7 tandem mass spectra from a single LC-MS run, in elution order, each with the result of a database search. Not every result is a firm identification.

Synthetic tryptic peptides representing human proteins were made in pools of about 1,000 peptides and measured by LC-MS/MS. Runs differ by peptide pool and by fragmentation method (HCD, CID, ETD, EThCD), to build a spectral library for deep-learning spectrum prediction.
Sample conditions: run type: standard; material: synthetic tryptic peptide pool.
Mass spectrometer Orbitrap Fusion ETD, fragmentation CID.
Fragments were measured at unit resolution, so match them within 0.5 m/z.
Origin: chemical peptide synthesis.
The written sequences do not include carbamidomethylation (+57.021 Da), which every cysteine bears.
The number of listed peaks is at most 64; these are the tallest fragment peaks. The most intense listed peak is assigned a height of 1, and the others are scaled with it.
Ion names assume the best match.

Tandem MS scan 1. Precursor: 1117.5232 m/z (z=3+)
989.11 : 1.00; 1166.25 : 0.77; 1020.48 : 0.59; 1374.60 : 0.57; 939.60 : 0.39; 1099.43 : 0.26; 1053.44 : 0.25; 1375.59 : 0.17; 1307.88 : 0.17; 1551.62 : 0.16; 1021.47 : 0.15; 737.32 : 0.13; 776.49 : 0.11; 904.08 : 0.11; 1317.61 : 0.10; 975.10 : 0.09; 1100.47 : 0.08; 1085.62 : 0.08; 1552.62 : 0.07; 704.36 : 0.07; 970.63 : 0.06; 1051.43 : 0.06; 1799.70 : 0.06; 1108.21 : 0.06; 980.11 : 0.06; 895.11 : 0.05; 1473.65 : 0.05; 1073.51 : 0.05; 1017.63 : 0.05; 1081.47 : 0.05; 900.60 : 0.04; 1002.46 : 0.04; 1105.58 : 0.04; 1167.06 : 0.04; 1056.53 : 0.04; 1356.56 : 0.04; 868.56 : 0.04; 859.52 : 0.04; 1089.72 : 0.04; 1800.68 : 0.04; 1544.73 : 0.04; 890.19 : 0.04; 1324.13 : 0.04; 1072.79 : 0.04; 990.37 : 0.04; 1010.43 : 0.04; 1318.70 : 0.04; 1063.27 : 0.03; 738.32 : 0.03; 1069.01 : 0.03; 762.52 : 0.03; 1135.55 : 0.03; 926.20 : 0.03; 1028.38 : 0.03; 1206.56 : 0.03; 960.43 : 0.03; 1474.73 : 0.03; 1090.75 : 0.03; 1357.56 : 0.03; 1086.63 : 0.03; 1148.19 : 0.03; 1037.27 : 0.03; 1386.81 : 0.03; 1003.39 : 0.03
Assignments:
737.32 y8
1020.48 y11 +PAD
1135.55 y12 +D
1206.56 y13 +A
1374.60 y15 +PA
1473.65 y16 +V
1544.73 y17 +A
900.60 y20(2+) +PSA
1017.63 y22(2+) +PH
1148.19 y25(2+) +SSS
1324.13 y29(2+)
704.36 b8
1056.53 b12
1317.61 b15 +SSS
1551.62 b17 +PH
776.49 b17(2+)
868.56 b19(2+) +PS
904.08 b20(2+) +A
939.60 b21(2+) +A
989.11 b22(2+) +V
1166.25 b26(2+)
1307.88 b29(2+) +PAD
1386.81 b31(2+) +SA
1002.46 y11-H2O
1356.56 y15-H2O
1099.43 b25-H2O(2+)
738.32 y8 M+1
1021.47 y11 M+1
1318.70 b15 M+1
1375.59 y15 M+1
1474.73 y16 M+1
1552.62 b17 M+1
Assignment: RAGSSASSPPSASSSPHPSAAVPAADPADSASGSSNK
Conf.: fairly confident, 90%
Other contenders: nothing close
Neutral mass: 3349.548 Da

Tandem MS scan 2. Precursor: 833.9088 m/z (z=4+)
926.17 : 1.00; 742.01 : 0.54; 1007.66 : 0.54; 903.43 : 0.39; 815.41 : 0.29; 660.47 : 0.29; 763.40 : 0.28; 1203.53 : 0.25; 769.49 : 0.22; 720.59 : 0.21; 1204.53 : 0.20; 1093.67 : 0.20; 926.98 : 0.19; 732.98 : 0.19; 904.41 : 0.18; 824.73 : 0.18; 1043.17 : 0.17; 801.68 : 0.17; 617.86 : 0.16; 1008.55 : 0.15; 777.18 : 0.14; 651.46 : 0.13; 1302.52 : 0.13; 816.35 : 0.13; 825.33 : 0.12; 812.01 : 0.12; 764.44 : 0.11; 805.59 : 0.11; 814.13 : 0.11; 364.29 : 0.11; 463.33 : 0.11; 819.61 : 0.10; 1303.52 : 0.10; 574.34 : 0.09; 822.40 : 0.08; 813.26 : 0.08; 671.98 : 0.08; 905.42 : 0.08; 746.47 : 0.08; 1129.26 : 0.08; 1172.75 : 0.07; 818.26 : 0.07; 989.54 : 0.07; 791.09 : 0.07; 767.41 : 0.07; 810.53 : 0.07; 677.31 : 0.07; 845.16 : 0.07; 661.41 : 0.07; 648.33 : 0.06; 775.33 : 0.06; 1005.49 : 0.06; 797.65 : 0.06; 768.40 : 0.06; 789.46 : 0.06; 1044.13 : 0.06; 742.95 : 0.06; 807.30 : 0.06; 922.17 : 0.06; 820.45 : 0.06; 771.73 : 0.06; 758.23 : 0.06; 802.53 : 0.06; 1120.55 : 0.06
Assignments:
769.49 y14(2+)
926.17 y17(2+) +PDT
617.86 y17(3+)
1007.66 y18(2+) +Y
1043.17 y19(2+) +A
1129.26 y21(2+) +AT
1172.75 y22(2+) +S
815.41 y23(3+) +V
989.54 b11
574.34 b13(2+) +SA
660.47 b15(2+) +TA
742.01 b16(2+) +Y
903.43 y27-H2O(3+)
732.98 b16-H2O(2+)
1093.67 y10 or y20(2+)
Assignment: AERPGPPGGAVSATAYPDTPAEFPPHLQAGAM[+15.9949]R
Conf.: fairly confident, 85%
Other contenders: anything else (doubtful, 15%)
Neutral mass: 3331.606 Da

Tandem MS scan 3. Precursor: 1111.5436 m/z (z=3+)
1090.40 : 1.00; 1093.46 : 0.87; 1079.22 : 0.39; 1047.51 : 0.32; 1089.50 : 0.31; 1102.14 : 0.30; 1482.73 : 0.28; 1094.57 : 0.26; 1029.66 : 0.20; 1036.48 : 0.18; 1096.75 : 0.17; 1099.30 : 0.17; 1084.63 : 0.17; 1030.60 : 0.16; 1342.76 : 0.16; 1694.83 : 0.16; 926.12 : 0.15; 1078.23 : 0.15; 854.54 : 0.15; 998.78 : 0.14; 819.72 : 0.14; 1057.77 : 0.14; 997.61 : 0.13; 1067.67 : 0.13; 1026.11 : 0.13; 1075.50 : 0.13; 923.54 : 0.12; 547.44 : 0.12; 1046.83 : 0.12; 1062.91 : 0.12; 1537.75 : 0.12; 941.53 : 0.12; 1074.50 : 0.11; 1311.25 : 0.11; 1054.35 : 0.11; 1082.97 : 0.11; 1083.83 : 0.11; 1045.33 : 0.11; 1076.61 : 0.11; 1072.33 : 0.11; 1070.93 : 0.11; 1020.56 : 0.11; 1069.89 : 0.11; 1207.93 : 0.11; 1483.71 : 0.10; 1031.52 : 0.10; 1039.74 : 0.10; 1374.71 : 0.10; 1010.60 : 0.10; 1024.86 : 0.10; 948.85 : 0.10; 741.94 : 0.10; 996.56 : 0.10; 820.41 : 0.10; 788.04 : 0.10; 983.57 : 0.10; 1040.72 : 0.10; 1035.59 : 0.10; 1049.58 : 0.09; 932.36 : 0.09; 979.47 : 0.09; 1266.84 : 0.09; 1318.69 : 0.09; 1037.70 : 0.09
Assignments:
996.56 y9
547.44 y10(2+) +P
1537.75 y14
926.12 y17(2+) +PDT
1482.73 b16
741.94 b16(2+)
1694.83 b18 +PD
1342.76 b27(2+)
979.47 y9-NH3
1075.50 y10-H2O
1093.46 y10 or y20(2+)
1483.71 b16 M+1
Assignment: AERPGPPGGAVSATAYPDTPAEFPPHLQAGAM[+15.9949]R
Conf.: fairly confident, 90%
Other contenders: nothing close
Neutral mass: 3331.609 Da

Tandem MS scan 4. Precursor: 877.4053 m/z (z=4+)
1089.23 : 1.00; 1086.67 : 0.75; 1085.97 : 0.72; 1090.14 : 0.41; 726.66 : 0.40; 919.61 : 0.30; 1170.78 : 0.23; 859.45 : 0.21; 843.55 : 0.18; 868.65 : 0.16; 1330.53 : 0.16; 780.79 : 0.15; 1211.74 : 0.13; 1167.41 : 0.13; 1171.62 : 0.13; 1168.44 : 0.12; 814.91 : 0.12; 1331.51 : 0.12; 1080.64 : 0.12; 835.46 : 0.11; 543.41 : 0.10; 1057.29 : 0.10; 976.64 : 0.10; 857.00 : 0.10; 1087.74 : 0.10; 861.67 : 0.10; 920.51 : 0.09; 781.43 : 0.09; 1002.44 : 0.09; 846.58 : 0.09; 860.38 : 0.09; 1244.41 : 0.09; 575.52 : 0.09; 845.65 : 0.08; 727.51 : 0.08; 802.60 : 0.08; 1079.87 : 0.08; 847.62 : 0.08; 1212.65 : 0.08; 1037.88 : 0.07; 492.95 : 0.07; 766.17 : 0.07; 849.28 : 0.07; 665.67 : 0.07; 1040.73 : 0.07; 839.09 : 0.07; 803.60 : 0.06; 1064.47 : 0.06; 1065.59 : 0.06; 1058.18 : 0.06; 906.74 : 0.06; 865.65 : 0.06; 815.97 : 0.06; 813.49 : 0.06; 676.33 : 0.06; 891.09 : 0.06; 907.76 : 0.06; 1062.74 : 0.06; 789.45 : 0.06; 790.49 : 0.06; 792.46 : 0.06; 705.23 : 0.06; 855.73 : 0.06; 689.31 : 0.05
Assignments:
689.31 y5
891.09 y15(2+)
919.61 y16(2+) +G
1040.73 y18(2+) +EL
1089.23 y19(2+) +P
726.66 y19(3+)
1170.78 y20(2+) +Y
780.79 y20(3+)
1244.41 y21(2+) +F
1085.97 y29(3+)
676.33 b6
789.45 b7 +I
1167.41 b11
1330.53 b12 +Y
835.46 b15(2+) +PEL
1211.74 b22(2+)
1002.44 b10-H2O
1168.44 b11 M+1
1331.51 b12 M+1
Assignment: HNPPDDIGSSFYPELGSYSSRDPSVIETHM[+15.9949]R
Conf.: confident, 98%
Other contenders: nothing close
Neutral mass: 3505.592 Da

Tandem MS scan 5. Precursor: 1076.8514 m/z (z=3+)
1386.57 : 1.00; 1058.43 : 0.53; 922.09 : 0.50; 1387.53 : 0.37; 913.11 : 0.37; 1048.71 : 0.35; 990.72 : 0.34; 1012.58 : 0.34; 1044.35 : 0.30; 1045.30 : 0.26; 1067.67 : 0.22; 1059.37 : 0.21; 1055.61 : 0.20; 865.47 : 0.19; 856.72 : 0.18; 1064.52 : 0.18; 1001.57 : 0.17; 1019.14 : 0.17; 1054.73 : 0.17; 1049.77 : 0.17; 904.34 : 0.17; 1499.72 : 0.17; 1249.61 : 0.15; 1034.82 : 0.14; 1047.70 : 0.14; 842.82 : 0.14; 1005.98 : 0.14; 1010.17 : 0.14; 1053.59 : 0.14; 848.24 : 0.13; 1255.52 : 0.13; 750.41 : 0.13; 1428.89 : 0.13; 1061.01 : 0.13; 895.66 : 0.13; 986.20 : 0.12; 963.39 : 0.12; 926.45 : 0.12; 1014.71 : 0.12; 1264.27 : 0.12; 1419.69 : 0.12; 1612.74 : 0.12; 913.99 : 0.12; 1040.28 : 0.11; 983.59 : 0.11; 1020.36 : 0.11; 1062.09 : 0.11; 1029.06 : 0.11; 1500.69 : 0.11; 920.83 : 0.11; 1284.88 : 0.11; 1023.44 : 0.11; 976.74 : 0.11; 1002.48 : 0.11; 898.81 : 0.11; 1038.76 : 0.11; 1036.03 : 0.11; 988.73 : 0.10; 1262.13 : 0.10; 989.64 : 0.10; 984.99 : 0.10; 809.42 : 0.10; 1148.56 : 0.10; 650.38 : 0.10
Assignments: nothing assigned
Assignment: unknown
Neutral mass: 3227.532 Da

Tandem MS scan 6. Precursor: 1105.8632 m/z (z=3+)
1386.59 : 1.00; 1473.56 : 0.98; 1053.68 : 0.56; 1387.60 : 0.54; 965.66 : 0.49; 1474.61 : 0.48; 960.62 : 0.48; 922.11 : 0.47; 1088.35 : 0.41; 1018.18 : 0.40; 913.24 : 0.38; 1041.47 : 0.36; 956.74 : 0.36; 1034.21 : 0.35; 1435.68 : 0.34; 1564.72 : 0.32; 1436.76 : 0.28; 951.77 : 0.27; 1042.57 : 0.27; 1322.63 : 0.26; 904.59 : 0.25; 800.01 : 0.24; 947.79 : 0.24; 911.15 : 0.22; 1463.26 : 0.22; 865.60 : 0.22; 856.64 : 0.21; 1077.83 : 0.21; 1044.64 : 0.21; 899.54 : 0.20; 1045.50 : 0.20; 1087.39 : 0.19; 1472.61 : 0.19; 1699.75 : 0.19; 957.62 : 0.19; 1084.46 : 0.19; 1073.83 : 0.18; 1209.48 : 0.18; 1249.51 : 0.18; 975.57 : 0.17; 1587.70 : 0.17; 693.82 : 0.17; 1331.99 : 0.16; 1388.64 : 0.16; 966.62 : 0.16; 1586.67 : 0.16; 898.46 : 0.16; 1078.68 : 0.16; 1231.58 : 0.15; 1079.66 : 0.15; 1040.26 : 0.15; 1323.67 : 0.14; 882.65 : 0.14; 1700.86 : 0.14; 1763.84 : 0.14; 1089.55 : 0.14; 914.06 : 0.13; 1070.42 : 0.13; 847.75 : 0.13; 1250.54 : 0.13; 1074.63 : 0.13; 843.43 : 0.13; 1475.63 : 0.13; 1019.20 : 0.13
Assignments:
1386.59 y12
693.82 y12(2+)
1473.56 y13 +S
1586.67 y14 +L
1699.75 y15 +L
1034.21 y19(2+)
1077.83 y20(2+) +S
1331.99 y24(2+)
1249.51 b12
865.60 b17(2+)
922.11 b18(2+) +L
965.66 b19(2+) +S
1472.61 b28(2+)
898.46 y8-H2O
1231.58 b12-H2O
800.01 b16-H2O(2+)
856.64 b17-H2O(2+)
913.24 b18-H2O(2+)
956.74 b19-H2O(2+)
1463.26 b28-H2O(2+)
1250.54 b12 M+1
1387.60 y12 M+1
1474.61 y13 M+1
1587.70 y14 M+1
1700.86 y15 M+1
Assignment: SVGGSEHPPQWSPNGVLLSPEDEEELTAPEK
Conf.: fairly confident, 90%
Other contenders: nothing close
Neutral mass: 3314.568 Da

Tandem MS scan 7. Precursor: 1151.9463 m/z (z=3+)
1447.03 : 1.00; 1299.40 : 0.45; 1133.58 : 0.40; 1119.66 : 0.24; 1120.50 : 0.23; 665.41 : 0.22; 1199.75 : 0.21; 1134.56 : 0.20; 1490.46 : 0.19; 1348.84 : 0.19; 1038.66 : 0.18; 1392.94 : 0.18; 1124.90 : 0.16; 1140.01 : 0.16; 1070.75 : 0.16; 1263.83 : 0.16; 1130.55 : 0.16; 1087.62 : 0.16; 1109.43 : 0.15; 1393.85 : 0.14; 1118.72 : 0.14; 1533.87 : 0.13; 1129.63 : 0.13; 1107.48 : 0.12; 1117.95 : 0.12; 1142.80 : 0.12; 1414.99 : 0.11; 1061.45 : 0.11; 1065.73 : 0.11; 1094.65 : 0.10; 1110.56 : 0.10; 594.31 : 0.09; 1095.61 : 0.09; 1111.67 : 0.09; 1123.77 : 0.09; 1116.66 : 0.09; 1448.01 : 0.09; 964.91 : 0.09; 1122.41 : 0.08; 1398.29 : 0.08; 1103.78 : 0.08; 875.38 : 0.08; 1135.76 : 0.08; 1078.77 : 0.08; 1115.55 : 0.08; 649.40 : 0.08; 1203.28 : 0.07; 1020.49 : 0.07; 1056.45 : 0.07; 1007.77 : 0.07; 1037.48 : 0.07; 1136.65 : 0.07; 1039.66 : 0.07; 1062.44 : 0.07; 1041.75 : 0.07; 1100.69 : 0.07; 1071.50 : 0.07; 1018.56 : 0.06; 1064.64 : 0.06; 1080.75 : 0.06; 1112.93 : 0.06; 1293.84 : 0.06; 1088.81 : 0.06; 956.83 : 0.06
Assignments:
1038.66 y10
1263.83 y23(2+)
1299.40 y24(2+) +A
1348.84 y25(2+) +V
1447.03 y27(2+) +PV
1490.46 y28(2+) +S
1533.87 y29(2+) +S
1056.45 b12
1020.49 y10-H2O
1199.75 y22(2+) or b24-H2O(2+)
1398.29 y26(2+) or b28(2+)
1039.66 y10 M+1
Assignment: GGATTSSPVVAQVPAAFYM[+15.9949]QSVHLPGKPQTLAVK
Conf.: fairly confident, 90%
Other contenders: nothing close
Neutral mass: 3452.817 Da